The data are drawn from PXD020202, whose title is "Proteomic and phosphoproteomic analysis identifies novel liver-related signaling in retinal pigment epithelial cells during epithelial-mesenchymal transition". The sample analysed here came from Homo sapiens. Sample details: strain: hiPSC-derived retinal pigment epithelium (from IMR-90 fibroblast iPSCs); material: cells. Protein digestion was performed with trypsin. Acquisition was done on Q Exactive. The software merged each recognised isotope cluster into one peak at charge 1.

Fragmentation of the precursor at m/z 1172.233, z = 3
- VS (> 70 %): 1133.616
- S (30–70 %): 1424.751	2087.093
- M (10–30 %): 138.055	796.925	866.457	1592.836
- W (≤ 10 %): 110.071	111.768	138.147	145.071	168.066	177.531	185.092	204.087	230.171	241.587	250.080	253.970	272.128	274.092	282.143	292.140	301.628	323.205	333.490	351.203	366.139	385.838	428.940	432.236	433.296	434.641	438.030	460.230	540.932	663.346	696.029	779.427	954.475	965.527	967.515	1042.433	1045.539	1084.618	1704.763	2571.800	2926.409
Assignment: (+42.01)-AAPSPSGGGGSGGGSGSGTPGPVGSPAPGHPAVSSMQGK(+229.16) 90%
Mods: acetylation on the N-terminus and a TMT 6/10/11-plex tag on K39
Monoisotopic mass: 3513.6746 Da
Bonds covered: 10 of 38
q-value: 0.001
Organism: Homo sapiens
Neutral mass: 3513.677 Da
Order taken from the database: A1-A2, S4-T19, P20-S25, P26-A27, P28-H30, P31-A32, S35-Q37, G38-K39
Annotation:
433.30	y2
779.43	y5
866.46	y6
965.53	y7
1133.62	y9
1424.75	y12
1592.84	y14
796.93	y14++
2087.09	y20
185.09	b2
282.14	b3
292.14	PGH internal
351.20	PGPV internal
460.23	PAPGH internal
110.07	immonium H
230.17	tag ion